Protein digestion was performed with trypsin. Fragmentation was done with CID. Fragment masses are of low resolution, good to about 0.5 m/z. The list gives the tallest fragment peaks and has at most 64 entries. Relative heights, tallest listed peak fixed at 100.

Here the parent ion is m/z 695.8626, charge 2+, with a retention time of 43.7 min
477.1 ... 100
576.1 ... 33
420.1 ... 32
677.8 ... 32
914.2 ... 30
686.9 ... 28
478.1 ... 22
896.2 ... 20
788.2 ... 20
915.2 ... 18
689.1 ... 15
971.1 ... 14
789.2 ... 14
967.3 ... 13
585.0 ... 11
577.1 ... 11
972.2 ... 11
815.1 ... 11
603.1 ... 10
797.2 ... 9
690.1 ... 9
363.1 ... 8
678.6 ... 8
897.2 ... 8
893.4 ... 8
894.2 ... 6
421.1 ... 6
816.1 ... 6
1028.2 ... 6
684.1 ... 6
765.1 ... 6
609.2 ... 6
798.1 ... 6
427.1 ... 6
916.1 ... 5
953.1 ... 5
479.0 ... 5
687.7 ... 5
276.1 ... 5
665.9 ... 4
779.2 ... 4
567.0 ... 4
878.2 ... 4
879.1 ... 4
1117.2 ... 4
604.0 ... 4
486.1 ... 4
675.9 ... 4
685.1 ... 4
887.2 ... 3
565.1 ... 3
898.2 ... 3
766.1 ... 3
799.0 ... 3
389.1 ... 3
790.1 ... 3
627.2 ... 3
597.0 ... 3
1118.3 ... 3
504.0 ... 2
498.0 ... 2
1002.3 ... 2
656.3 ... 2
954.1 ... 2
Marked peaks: 276.1 y2 +TR, 363.1 y3 +S, 420.1 y4 +G, 477.1 y5 +G, 576.1 y6 +V, 689.1 y7 +L, 788.2 y8 +V, 887.2 y9 +V, 1002.3 y10 +D, 389.1 b4, 504.0 b5 +D, 603.1 b6 +V, 815.1 b8 +VL, 914.2 b9 +V, 971.1 b10 +G, 1028.2 b11 +G, 486.1 b5-H2O, 585.0 b6-H2O, 684.1 b7-H2O, 797.2 b8-H2O, 896.2 b9-H2O, 686.9 prec-H2O^2, 421.1 y4 13C, 478.1 y5 13C, 577.1 y6 13C, 604.0 b6 13C, 690.1 y7 13C, 798.1 b8-H2O 13C, 816.1 b8 13C, 897.2 b9-H2O 13C, 915.2 b9 13C, 972.2 b10 13C
Call: SSVDDVVLVGGSTR (99%)
Modified residues: none
Elemental formula: C57H99N17O23
Mass error: +0.5 ppm
Bonds covered: 9 of 13
Order taken from the database: S1-D4, T13-R14